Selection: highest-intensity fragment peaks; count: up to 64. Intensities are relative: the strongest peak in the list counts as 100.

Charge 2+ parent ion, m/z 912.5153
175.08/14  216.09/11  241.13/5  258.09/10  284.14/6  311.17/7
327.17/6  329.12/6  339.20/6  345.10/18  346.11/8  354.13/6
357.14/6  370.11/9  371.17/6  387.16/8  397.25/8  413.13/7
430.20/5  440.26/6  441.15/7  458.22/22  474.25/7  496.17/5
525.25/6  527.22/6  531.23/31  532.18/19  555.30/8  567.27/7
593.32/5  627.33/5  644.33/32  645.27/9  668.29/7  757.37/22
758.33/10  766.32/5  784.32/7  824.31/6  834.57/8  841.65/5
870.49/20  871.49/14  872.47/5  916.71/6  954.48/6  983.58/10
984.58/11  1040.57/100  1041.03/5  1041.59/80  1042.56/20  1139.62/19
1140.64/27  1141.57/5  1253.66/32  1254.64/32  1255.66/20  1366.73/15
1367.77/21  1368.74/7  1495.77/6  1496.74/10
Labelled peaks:
mz,ion
175.08,y1
311.17,b3-H2O
329.12,b3
370.11,y3-NH3
387.16,y3
430.20,a4
440.26,b4-H2O
441.15,b4-NH3
458.22,b4
474.25,y4
531.23,y5
644.33,y6
645.27,y6 M+1
668.29,b6-NH3
757.37,y7
758.33,y7 M+1
766.32,b7-H2O
784.32,b7
824.31,b8-NH3
870.49,y8
871.49,y8 M+1
954.48,b9
983.58,y9
1040.57,y10
1139.62,y11
1253.66,y12
1366.73,y13
1495.77,y14
Ranked matches:
1. ISQELNVGLLILGSPDR: 0.99
Modified residues: none
Calculated monoisotopic mass: 1823.0153 Da
Mass error: +0.4 ppm
Matched intensity: 51%
Bonds covered: 13 of 16
Protein: UspA (Tery_4503, Q10W85)
Protein positions: 229-245
Taxon: Trichodesmium erythraeum
Residues the ladder does not order: I1-Q3, P15-D16

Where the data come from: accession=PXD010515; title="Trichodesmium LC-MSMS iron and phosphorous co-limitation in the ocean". Sampled organism(s): Trichodesmium erythraeum IMS101. The protease used was trypsin. Measured on Orbitrap Fusion. MS2 resolution: low (0.5 m/z tolerance).